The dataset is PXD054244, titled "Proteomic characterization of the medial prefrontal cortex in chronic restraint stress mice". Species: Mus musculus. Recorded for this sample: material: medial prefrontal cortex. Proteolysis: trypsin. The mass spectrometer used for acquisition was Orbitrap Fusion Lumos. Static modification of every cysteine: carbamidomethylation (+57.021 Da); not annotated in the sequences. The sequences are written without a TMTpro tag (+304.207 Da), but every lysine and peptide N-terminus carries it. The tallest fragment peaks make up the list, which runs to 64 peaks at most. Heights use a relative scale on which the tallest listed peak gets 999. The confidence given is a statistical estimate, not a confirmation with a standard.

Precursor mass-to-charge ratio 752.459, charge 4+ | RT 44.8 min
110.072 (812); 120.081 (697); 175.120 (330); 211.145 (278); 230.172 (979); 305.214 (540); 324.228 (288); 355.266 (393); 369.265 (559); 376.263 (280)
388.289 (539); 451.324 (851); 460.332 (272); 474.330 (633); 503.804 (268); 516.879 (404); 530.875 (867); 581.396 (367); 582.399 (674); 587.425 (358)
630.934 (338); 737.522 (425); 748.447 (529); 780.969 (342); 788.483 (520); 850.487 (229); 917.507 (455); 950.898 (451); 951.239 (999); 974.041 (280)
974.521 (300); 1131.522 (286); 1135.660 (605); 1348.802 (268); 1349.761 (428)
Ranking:
- KPLLLSADELALETRPAEK [good]
Chemical formula: C117[13C]21H235N27[15N]6O39
Calculated mass: 3005.7947 Da
Share of listed intensity explained: 45%
Bonds covered: 9 of 18
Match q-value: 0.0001
Protein: Major facilitator superfamily domain-containing protein 4A (Mfsd4a, Q6PDC8)
Position in protein: 250-268
Observed mass: 3005.807 Da
Residues the ladder does not order: P2-L3, A7-D8, L10-R15, P16-E18
Explained peaks:
451.324: y_1
748.447: y_4
780.969: y_11++
917.507: y_14++
974.041: y_15++
1135.660: y_18++
737.522: b_1
369.265: b_1++
474.330: b_3++
530.875: b_4++
587.425: b_5++
630.934: b_6++
788.483: b_9++
324.228: internal PLL
305.214: cleaved tag